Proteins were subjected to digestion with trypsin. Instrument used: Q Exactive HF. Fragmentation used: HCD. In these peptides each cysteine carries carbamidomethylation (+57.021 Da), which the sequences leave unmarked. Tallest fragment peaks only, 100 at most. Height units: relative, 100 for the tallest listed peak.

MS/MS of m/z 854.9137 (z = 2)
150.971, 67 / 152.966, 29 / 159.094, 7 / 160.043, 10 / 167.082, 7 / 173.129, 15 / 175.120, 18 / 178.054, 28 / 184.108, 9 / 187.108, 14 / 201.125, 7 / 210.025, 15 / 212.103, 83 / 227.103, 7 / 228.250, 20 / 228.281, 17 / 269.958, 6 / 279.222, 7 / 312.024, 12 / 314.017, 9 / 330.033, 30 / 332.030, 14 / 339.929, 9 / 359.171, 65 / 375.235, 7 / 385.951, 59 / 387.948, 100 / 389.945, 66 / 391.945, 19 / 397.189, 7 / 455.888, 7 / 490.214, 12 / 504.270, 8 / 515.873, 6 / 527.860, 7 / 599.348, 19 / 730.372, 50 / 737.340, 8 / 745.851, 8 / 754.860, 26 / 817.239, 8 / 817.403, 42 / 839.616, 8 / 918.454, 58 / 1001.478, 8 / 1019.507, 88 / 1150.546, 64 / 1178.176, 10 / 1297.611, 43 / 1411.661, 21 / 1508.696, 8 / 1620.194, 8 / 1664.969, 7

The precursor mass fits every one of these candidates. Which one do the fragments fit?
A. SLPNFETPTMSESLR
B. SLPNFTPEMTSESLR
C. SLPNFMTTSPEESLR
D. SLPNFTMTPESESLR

C = SLPNFMTTSPEESLR.

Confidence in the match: confident
Peak annotations: y1 (175.120), y3 (375.235), y4 (504.270), y6 (730.372), y7 (817.403), y8 (918.454), y9 (1019.507), y10 (1150.546), y11 (1297.611), y12 (1411.661), y13 (1508.696), y13^2+ (754.860), b2 (201.125), y9-H2O (1001.478), y13-H2O^2+ (745.851), a2 (173.129), int. PNF (359.171), int. PNFM (490.214)